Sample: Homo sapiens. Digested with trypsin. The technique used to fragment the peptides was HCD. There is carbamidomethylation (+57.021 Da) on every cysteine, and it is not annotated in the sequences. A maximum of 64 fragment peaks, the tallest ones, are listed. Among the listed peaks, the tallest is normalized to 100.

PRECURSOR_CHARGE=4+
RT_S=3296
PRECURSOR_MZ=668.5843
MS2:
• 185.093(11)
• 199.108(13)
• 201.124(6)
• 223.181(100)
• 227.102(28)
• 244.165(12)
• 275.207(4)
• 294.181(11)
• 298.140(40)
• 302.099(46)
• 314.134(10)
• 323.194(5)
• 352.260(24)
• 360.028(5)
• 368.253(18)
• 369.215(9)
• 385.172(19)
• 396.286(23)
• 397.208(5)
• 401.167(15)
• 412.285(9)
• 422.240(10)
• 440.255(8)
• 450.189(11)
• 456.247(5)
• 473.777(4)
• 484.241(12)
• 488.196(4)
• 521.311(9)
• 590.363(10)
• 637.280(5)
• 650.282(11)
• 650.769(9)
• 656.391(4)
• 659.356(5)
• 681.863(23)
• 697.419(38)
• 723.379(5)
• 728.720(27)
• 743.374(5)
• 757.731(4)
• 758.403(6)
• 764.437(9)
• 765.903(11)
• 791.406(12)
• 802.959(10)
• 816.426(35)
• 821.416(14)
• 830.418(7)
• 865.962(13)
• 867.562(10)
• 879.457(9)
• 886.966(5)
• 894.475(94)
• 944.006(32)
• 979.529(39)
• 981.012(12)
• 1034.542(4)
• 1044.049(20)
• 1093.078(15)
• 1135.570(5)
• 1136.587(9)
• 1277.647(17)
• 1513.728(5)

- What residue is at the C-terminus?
  K, that is, lysine.

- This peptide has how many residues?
  A total of 23 residues.

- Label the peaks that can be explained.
  275.207 -> y2, 656.391 -> y5, 816.426 -> y6, 765.903 -> y12^2+, 865.962 -> y14^2+, 894.475 -> y15^2+, 944.006 -> y16^2+, 979.529 -> y17^2+, 1044.049 -> y18^2+, 728.720 -> y19^3+, 757.731 -> y20^3+, 302.099 -> b2, 401.167 -> b3, 488.196 -> b4, 298.140 -> int. PEA, 314.134 -> int. SPE, 385.172 -> int. SPEA, 397.208 -> int. PEAV

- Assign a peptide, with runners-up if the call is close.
  (+43.01)-EEVSPEAVGVTSQRPVFCPFHKK (strong, 90%)

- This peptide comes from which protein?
  Transcription intermediary factor 1-alpha (TRIM24, O15164), residues 206 to 228.

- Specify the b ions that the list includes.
  b2, b3 and b4.

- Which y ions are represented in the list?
  y2, y5, y6, y12, y14, y15, y16, y17, y18, y19 and y20.

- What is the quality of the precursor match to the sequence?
  Error in ppm: -5.4 (calculated m/z 668.5879).